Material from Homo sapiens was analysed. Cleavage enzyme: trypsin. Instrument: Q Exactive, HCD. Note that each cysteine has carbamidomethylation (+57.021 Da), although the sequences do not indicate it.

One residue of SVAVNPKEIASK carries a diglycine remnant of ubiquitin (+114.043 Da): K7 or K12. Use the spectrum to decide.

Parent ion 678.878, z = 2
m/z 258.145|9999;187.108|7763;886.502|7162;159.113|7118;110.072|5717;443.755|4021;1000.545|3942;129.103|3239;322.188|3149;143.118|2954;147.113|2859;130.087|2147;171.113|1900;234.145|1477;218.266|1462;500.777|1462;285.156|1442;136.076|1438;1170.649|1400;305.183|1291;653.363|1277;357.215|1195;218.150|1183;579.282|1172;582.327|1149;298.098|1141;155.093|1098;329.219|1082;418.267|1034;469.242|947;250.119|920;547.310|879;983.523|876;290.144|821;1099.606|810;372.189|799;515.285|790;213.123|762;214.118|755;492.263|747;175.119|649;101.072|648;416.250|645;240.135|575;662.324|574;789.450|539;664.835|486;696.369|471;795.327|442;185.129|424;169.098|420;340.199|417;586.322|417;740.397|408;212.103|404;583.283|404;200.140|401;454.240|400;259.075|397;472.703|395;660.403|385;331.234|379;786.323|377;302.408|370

K7 fits y1 at 147.113, y2 at 234.145 and y3 at 305.183; the alternative, K12, fails to. Site = K7; peptide = SVAVNPK[+114.0429]EIASK.

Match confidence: firm
Fragment ions:
* 129.103 = y1-H2O
* 130.087 = y1-NH3
* 143.118 = internal VA-CO
* 147.113 = y1
* 159.113 = a2
* 169.098 = b2-H2O
* 171.113 = internal VA
* 185.129 = internal IA
* 187.108 = b2
* 212.103 = internal NP
* 214.118 = internal VN
* 234.145 = y2
* 240.135 = b3-H2O
* 258.145 = b3
* 285.156 = internal AVN
* 305.183 = y3
* 329.219 = a4
* 340.199 = internal PK[+114.0429]
* 357.215 = b4
* 372.189 = internal K[+114.0429]E
* 418.267 = y4
* 443.755 = y7(2+)
* 454.240 = internal NPK[+114.0429]
* 469.242 = internal PK[+114.0429]E
* 492.263 = y8-NH3(2+)
* 500.777 = y8(2+)
* 547.310 = y5
* 582.327 = internal PK[+114.0429]EI
* 583.283 = internal NPK[+114.0429]E
* 653.363 = internal PK[+114.0429]EIA
* 740.397 = internal PK[+114.0429]EIAS
* 789.450 = y6
* 886.502 = y7
* 983.523 = y8-NH3
* 1000.545 = y8
* 1099.606 = y9
* 1170.649 = y10